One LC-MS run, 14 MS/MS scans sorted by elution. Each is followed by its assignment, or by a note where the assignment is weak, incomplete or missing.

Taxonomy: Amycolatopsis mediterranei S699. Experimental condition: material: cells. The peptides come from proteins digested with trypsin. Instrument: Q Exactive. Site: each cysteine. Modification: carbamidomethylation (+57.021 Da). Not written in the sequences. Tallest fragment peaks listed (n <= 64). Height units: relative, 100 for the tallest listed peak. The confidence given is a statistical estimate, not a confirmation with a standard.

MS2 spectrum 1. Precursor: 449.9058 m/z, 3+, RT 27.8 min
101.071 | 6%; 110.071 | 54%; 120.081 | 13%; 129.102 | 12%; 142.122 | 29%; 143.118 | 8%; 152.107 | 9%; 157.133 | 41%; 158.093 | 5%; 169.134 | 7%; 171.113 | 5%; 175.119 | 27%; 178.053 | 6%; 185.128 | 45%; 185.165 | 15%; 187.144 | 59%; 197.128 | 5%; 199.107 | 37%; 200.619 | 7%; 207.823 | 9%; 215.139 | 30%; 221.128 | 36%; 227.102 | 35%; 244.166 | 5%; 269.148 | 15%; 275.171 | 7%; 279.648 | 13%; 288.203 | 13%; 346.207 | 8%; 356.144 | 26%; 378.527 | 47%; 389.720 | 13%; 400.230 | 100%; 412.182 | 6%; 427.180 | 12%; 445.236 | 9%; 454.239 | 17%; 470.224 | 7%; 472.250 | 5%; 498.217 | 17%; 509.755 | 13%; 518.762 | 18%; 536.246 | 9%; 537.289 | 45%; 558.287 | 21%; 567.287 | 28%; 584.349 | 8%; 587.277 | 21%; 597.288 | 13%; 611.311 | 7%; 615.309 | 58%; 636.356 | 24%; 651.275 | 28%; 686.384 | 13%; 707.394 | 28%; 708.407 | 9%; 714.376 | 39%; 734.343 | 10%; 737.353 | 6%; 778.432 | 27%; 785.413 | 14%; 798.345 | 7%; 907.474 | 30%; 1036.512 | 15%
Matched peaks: 175.119 -> y(1) | 400.230 -> y(3) | 200.619 -> y(3)++ | 537.289 -> y(4) | 269.148 -> y(4)++ | 636.356 -> y(5) | 707.394 -> y(6) | 778.432 -> y(7) | 389.720 -> y(7)++ | 907.474 -> y(8) | 454.239 -> y(8)++ | 1036.512 -> y(9) | 518.762 -> y(9)++ | 567.287 -> y(10)++ | 378.527 -> y(10)+++ | 215.139 -> b(2) | 158.093 -> y(1)-NH3 | 445.236 -> y(8)-H2O++ | 509.755 -> y(9)-H2O++ | 558.287 -> y(10)-H2O++ | 197.128 -> b(2)-H2O | 187.144 -> a(2) | 143.118 -> internal-AV-CO | 171.113 -> internal-AV | 199.107 -> internal-TP | 227.102 -> internal-PE | 356.144 -> internal-PEE | 427.180 -> internal-PEEA | 498.217 -> internal-PEEAA | 597.288 -> internal-PEEAAV | 101.071 -> imm Q | 110.071 -> imm H
Top hit: ITPEEAAVHPQR
P(correct): 0.99
Molecular formula: C58H94N18O19
Cleavages seen: 9 of 11
Observed mass: 1346.696 Da

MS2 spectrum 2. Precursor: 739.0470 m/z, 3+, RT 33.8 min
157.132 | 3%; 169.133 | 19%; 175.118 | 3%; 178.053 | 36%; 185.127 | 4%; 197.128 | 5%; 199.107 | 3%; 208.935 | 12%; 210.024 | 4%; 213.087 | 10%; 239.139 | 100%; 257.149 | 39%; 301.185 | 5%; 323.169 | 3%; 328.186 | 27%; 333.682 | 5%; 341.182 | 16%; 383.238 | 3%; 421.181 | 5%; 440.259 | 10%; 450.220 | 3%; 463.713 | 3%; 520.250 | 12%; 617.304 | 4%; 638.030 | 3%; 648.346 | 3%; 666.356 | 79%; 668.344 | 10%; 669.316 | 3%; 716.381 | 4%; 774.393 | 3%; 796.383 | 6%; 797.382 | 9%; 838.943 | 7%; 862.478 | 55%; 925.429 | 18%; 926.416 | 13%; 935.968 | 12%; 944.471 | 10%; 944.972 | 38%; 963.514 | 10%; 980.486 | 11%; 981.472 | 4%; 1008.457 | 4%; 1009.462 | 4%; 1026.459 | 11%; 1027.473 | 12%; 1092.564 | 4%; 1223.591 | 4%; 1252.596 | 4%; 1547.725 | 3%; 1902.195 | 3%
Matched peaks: 383.238 -> y(3) | 440.259 -> y(4) | 666.356 -> y(6) | 333.682 -> y(6)++ | 862.478 -> y(8) | 963.514 -> y(9) | 1092.564 -> y(10) | 774.393 -> y(14)++ | 944.471 -> y(17)++ | 257.149 -> b(2) | 328.186 -> b(3) | 1252.596 -> b(11) | 648.346 -> y(6)-H2O | 935.968 -> y(17)-NH3++ | 239.139 -> b(2)-H2O | 157.132 -> internal-IA-CO | 169.133 -> internal-PV-CO | 185.127 -> internal-IA | 197.128 -> internal-PV | 199.107 -> internal-TP | 213.087 -> internal-PD | 341.182 -> internal-PDK | 421.181 -> internal-PEGH | 520.250 -> internal-PEGHV | 617.304 -> internal-PVPEGH
Top hit: (ac)-TIAPDKPETQETPVPEGHVK
P(correct): 0.90
Molecular formula: C97H155N25O34
Cleavages seen: 9 of 19
Observed mass: 2214.119 Da

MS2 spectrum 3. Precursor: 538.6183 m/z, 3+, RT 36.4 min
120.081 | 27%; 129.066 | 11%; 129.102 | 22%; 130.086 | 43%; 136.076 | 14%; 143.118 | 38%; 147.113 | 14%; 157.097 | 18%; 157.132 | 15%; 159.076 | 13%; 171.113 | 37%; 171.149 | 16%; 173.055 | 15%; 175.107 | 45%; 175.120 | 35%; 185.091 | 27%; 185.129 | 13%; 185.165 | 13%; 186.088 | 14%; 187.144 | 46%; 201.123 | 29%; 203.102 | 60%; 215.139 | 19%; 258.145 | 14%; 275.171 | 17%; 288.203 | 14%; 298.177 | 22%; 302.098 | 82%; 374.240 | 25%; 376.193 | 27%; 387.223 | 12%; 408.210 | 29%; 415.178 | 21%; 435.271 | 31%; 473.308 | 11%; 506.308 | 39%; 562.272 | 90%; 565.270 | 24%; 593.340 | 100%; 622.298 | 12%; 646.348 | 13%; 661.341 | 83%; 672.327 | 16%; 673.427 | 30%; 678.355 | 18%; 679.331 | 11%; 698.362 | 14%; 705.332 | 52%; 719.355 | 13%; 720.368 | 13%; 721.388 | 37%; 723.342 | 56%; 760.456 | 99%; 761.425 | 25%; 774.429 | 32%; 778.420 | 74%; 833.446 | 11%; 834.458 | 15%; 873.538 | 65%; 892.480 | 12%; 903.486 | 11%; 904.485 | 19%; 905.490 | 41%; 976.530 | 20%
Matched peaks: 175.120 -> y(1) | 288.203 -> y(2) | 435.271 -> y(3) | 506.308 -> y(4) | 593.340 -> y(5) | 778.420 -> y(7) | 565.270 -> b(6) | 622.298 -> b(7) | 723.342 -> b(8) | 720.368 -> b(15)++ | 705.332 -> b(8)-H2O | 171.149 -> a(2) | 120.081 -> imm F
Top hit: VVGHDGGTIGQSAFLR
P(correct): 0.99
Molecular formula: C70H112N22O22
Cleavages seen: 9 of 15
Observed mass: 1612.833 Da
Likely co-fragmented peptide: TTISSLVVQK, 2+, precursor 538.32. Ions: 147.113 -> y(1) | 203.102 -> b(2) | 275.171 -> y(2) | 374.240 -> y(3) | 473.308 -> y(4) | 673.427 -> y(6) | 760.456 -> y(7) | 873.538 -> y(8)

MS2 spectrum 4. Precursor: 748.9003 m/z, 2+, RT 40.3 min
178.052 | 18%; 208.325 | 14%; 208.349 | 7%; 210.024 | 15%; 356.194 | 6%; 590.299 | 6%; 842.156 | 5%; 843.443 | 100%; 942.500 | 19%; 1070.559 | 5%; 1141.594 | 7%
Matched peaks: 590.299 -> y(5) | 843.443 -> y(8) | 942.500 -> y(9) | 1070.559 -> y(10) | 1141.594 -> y(11) | 356.194 -> b(4)
Top hit: LGGQAQVPGVAGTWR
P(correct): 0.90
Molecular formula: C66H105N21O19
Cleavages seen: 5 of 14
Observed mass: 1495.786 Da

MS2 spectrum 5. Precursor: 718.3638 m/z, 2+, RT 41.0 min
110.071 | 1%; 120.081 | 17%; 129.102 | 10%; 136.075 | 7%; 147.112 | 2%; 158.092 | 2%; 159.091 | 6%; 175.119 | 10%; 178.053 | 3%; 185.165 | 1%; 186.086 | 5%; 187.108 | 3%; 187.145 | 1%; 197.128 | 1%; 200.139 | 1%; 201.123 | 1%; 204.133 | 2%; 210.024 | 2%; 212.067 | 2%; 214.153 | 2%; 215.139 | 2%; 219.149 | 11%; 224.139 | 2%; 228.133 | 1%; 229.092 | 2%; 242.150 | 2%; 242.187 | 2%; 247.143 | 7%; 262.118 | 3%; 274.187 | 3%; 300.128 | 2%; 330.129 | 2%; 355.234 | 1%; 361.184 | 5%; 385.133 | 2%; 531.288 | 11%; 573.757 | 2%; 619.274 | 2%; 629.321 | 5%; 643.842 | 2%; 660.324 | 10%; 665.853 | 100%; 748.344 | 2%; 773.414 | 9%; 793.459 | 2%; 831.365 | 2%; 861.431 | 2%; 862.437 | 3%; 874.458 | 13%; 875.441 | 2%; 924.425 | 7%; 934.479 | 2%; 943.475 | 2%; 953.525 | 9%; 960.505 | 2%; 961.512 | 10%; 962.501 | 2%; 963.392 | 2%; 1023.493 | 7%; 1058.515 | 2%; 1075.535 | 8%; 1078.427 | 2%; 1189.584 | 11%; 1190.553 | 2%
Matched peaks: 175.119 -> y(1) | 531.288 -> y(5) | 660.324 -> y(6) | 773.414 -> y(7) | 874.458 -> y(8) | 961.512 -> y(9) | 1189.584 -> y(11) | 247.143 -> b(2) | 361.184 -> b(3) | 1075.535 -> b(10) | 158.092 -> y(1)-NH3 | 943.475 -> y(9)-H2O | 1058.515 -> b(10)-NH3 | 219.149 -> a(2) | 242.150 -> internal-GLA | 120.081 -> imm F
Top hit: VFNNSTIEGLADR
P(correct): 0.99
Molecular formula: C61H98N18O22
Cleavages seen: 9 of 12
Observed mass: 1434.713 Da

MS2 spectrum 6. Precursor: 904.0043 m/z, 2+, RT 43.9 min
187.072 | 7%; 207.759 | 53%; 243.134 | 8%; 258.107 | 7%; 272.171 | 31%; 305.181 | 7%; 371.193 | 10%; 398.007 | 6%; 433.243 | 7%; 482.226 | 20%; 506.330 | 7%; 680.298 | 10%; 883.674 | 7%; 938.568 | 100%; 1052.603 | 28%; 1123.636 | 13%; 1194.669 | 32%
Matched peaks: 305.181 -> y(3) | 433.243 -> y(4) | 938.568 -> y(9) | 1052.603 -> y(10) | 1123.636 -> y(11) | 1194.669 -> y(12) | 243.134 -> b(2) | 371.193 -> b(4) | 482.226 -> b(5)-H2O | 187.072 -> internal-GE | 258.107 -> internal-AGE | 506.330 -> internal-PPLVV
Top hit: ELAGEIAANPPLVVQGTK
P(correct): 0.90
Molecular formula: C80H135N21O26
Cleavages seen: 8 of 17
Observed mass: 1805.994 Da

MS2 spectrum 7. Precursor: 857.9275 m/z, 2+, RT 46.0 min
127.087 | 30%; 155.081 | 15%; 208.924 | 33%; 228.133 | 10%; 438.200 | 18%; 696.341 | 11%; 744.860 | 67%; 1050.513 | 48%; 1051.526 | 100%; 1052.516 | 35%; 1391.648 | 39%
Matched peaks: 1050.513 -> y(8) | 228.133 -> b(3)
Top hit: VAGPPQDPEPFEYLR
P(correct): 0.60
Observed mass: 1713.840 Da

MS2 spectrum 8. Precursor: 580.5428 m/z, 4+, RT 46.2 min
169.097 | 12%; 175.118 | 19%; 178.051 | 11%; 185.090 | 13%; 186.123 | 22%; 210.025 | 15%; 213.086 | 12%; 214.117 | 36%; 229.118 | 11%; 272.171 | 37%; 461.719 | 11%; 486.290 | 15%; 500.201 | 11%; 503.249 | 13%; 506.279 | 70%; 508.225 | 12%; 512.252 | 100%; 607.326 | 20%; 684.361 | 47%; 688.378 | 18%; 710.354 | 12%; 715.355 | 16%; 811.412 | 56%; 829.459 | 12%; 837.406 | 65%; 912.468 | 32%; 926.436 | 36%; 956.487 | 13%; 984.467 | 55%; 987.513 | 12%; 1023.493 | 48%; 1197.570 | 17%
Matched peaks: 175.118 -> y(1) | 272.171 -> y(2) | 506.279 -> y(4) | 607.326 -> y(5) | 811.412 -> y(7) | 926.436 -> y(8) | 1023.493 -> y(9) | 512.252 -> y(9)++ | 837.406 -> b(8) | 984.467 -> b(9) | 1197.570 -> b(11) | 503.249 -> y(9)-H2O++ | 185.090 -> internal-PD-CO | 186.123 -> internal-VN-CO | 213.086 -> internal-PD | 214.117 -> internal-VN
Top hit: TLEHIGDAFVNVPDGFTPHPR
P(correct): 0.99
Molecular formula: C105H155N29O31
Cleavages seen: 10 of 20
Observed mass: 2318.142 Da
Likely co-fragmented peptide: LRDEGLLDLNDPLEK, 3+, precursor 580.64. Ions: 486.290 -> y(4) | 684.361 -> b(6) | 715.355 -> y(6) | 912.468 -> b(8)

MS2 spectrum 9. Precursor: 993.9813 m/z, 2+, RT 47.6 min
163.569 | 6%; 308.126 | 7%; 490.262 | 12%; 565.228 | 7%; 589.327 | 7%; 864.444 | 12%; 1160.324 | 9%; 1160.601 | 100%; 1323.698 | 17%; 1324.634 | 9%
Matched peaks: 490.262 -> y(5) | 589.327 -> y(6) | 864.444 -> y(8) | 1160.601 -> y(11) | 308.126 -> internal-SGY
Top hit: AAVDSGYYPAQFQVGQTGK
P(correct): 0.60
Observed mass: 1985.948 Da

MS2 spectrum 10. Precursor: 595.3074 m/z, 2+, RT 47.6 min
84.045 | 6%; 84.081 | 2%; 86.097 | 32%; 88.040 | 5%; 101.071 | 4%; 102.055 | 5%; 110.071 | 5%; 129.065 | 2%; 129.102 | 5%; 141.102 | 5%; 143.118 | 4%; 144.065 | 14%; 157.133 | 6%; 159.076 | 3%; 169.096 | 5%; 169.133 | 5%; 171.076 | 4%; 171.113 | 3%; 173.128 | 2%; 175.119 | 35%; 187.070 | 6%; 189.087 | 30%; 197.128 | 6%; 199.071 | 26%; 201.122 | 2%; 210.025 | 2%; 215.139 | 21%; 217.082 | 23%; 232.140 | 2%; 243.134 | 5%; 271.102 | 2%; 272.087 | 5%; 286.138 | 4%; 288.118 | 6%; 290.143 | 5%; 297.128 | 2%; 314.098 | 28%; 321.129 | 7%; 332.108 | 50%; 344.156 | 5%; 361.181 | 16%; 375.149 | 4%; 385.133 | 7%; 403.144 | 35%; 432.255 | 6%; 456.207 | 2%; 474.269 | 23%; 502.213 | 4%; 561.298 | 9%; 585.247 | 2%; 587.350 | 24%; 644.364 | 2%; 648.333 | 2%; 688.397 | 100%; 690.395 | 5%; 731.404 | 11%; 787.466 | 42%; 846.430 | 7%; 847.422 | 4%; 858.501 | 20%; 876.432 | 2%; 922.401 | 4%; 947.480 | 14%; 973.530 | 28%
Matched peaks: 175.119 -> y(1) | 290.143 -> y(2) | 361.181 -> y(3) | 474.269 -> y(4) | 587.350 -> y(5) | 688.397 -> y(6) | 787.466 -> y(7) | 858.501 -> y(8) | 973.530 -> y(9) | 217.082 -> b(2) | 332.108 -> b(3) | 403.144 -> b(4) | 502.213 -> b(5) | 344.156 -> y(3)-NH3 | 199.071 -> b(2)-H2O | 314.098 -> b(3)-H2O | 385.133 -> b(4)-H2O | 585.247 -> b(6)-H2O | 88.040 -> a(1) | 189.087 -> a(2) | 375.149 -> a(4) | 143.118 -> internal-AV-CO | 159.076 -> internal-DA-CO | 171.113 -> internal-AV | 173.128 -> internal-VT-CO | 187.070 -> internal-DA | 197.128 -> internal-TL-H2O | 201.122 -> internal-VT | 215.139 -> internal-TL | 286.138 -> internal-DAV | 288.118 -> internal-TDA | 86.097 -> imm L/I
Top hit: DTDAVTLLADR
P(correct): 0.99
Molecular formula: C49H84N14O20
Cleavages seen: 9 of 10
Observed mass: 1188.600 Da
Likely co-fragmented peptide: ELTDGLESLGR, 2+, precursor 595.31. Ions: 232.140 -> y(2) | 243.134 -> b(2) | 432.255 -> y(4) | 561.298 -> y(5) | 731.404 -> y(7) | 846.430 -> y(8) | 947.480 -> y(9)

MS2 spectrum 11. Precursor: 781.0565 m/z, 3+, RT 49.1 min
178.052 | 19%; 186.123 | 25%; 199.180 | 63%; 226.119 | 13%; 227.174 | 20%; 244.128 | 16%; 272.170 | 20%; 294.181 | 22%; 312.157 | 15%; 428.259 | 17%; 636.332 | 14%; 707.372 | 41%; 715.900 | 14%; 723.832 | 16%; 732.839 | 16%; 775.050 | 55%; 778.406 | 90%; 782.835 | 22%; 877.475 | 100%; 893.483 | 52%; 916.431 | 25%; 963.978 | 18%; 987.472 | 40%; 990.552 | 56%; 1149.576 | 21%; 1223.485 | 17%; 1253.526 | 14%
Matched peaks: 294.181 -> y(2) | 636.332 -> y(5) | 707.372 -> y(6) | 778.406 -> y(7) | 877.475 -> y(8) | 990.552 -> y(9) | 1223.485 -> b(11) | 732.839 -> b(13)++ | 723.832 -> b(13)-H2O++ | 775.050 -> parent-H2O+++ | 186.123 -> internal-GK | 244.128 -> internal-DK
Top hit: ETGKFEDETADKLVAAVNEFK
P(correct): 0.90
Molecular formula: C103H161N25O37
Cleavages seen: 7 of 20
Observed mass: 2340.148 Da

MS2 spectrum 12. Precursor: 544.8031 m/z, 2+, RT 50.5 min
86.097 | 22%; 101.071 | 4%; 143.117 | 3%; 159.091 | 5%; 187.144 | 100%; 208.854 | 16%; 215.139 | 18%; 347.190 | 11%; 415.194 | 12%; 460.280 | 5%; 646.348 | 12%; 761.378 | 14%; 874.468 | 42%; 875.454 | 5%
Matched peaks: 347.190 -> y(3) | 460.280 -> y(4) | 646.348 -> y(5) | 761.378 -> y(6) | 874.468 -> y(7) | 215.139 -> b(2) | 187.144 -> a(2) | 415.194 -> internal-IDW | 86.097 -> imm L/I | 159.091 -> imm W
Top hit: TIIDWLAEK
P(correct): 0.99
Molecular formula: C51H81N11O15
Cleavages seen: 5 of 8
Observed mass: 1087.592 Da

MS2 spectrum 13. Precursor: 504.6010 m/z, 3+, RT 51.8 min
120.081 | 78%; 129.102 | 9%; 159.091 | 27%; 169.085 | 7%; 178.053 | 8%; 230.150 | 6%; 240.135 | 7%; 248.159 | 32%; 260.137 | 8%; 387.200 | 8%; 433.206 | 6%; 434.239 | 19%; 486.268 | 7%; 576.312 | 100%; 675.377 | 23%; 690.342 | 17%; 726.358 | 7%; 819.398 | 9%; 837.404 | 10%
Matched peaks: 248.159 -> y(2) | 434.239 -> y(3) | 576.312 -> y(5) | 675.377 -> y(6) | 690.342 -> b(6) | 837.404 -> b(7) | 129.102 -> y(1)-H2O | 240.135 -> b(2)-H2O | 387.200 -> b(3)-H2O | 486.268 -> b(4)-H2O | 819.398 -> b(7)-H2O | 230.150 -> a(2) | 433.206 -> internal-FVAD | 120.081 -> imm F | 159.091 -> imm W
Top hit: EKFVADFVAAWTK
P(correct): 0.90
Molecular formula: C73H106N16O19
Cleavages seen: 5 of 12
Observed mass: 1510.781 Da

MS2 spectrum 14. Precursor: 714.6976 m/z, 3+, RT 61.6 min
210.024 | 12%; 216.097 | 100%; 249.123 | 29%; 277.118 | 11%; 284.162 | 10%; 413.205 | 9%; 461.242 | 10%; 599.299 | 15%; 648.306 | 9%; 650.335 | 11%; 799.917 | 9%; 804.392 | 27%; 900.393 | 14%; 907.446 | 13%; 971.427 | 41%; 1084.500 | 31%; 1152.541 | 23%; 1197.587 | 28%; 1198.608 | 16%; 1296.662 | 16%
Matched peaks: 648.306 -> y(5) | 900.393 -> y(7) | 971.427 -> y(8) | 1084.500 -> y(9) | 1197.587 -> y(10) | 599.299 -> y(10)++ | 1296.662 -> y(11) | 907.446 -> y(16)++ | 216.097 -> b(2) | 413.205 -> b(4)-NH3
Top hit: TNITDTTVVLIAHDGEWTR
P(correct): 0.90
Molecular formula: C93H148N26O32
Cleavages seen: 8 of 18
Observed mass: 2141.071 Da